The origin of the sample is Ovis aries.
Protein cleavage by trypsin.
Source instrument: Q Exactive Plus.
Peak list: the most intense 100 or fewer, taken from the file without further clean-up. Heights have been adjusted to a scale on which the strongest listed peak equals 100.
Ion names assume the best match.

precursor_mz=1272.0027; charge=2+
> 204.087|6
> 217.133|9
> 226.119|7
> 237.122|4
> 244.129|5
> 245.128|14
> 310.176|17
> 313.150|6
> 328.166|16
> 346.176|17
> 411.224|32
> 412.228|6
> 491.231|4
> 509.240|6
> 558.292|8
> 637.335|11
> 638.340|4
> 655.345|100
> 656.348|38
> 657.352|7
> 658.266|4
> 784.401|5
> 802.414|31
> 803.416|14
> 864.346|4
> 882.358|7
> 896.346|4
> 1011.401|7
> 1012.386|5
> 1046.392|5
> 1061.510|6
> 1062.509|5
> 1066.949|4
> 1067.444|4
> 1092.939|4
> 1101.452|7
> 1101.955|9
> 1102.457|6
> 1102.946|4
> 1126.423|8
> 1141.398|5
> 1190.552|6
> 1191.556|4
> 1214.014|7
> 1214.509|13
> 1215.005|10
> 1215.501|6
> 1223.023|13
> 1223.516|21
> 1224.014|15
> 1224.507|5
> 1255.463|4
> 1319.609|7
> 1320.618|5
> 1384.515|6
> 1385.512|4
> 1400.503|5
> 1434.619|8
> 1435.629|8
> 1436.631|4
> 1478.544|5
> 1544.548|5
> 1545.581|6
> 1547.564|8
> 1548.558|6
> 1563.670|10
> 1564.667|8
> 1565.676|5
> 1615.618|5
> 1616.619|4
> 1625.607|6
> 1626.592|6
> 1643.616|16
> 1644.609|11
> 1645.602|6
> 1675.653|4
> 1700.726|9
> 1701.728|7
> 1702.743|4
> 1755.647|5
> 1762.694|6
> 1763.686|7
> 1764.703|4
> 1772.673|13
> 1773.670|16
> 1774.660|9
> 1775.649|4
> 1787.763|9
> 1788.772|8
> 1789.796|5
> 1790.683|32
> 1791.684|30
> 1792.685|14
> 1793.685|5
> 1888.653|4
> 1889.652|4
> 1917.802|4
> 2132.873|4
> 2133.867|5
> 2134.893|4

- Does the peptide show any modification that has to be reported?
  Yes, this peptide has phosphorylation on S3 and carbamidomethylation on C13.

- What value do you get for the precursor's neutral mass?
  2541.991 Da = 2 × (m/z − 1.00728).

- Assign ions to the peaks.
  [(310.176, "y2 +YK"), (411.224, "y3 +T"), (558.292, "y4 +F"), (655.345, "y5 +P"), (802.414, "y6 +F"), (1061.510, "y8 +C[+57.0215]V"), (1190.552, "y9 +E"), (1319.609, "y10 +E"), (1434.619, "y11 +D"), (1563.670, "y12 +E"), (1700.726, "y13 +H"), (1787.763, "y14 +S"), (2132.873, "y17 +SEE"), (1066.949, "y17++"), (244.129, "b2 +DK"), (1888.653, "b15"), (637.335, "y5-H2O"), (784.401, "y6-H2O"), (1101.452, "y18-H3PO4++"), (226.119, "b2-H2O"), (313.150, "b3-H3PO4"), (658.266, "b6-H3PO4"), (882.358, "b8-H3PO4"), (1011.401, "b9-H3PO4"), (1126.423, "b10-H3PO4"), (1255.463, "b11-H3PO4"), (1384.515, "b12-H3PO4"), (1544.548, "b13-H3PO4"), (1643.616, "b14-H3PO4"), (1790.683, "b15-H3PO4"), (1223.023, "prec-H3PO4++"), (217.133, "int. FP-CO"), (245.128, "int. FP"), (328.166, "int. PFT-H2O"), (346.176, "int. PFT"), (509.240, "int. PFTY"), (412.228, "y3 13C"), (638.340, "y5-H2O 13C"), (656.348, "y5 13C"), (657.352, "y5 13C2"), (803.416, "y6 13C"), (1062.509, "y8 13C"), (1067.444, "y17++ 13C"), (1101.955, "y18-H3PO4++ 13C"), (1102.457, "y18-H3PO4++ 13C2"), (1191.556, "y9 13C"), (1223.516, "prec-H3PO4++ 13C"), (1224.014, "prec-H3PO4++ 13C2"), (1224.507, "prec-H3PO4++ 13C3"), (1320.618, "y10 13C"), (1385.512, "b12-H3PO4 13C"), (1435.629, "y11 13C"), (1436.631, "y11 13C2"), (1564.667, "y12 13C"), (1565.676, "y12 13C2"), (1644.609, "b14-H3PO4 13C"), (1645.602, "b14-H3PO4 13C2"), (1701.728, "y13 13C"), (1702.743, "y13 13C2"), (1788.772, "y14 13C"), (1791.684, "b15-H3PO4 13C"), (1792.685, "b15-H3PO4 13C2"), (1793.685, "b15-H3PO4 13C3"), (1889.652, "b15 13C"), (2133.867, "y17 13C")]

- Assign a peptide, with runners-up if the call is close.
  DKS[+79.9663]SEESHEDEEC[+57.0215]VFPFTYK
Confidence: very strong

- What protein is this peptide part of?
  Binder of sperm 1 (rsvp14, B7VBV2), residues 32 to 51.

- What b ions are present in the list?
  b2 and b15.

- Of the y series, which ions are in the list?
  y2, y3, y4, y5, y6, y8, y9, y10, y11, y12, y13, y14 and y17.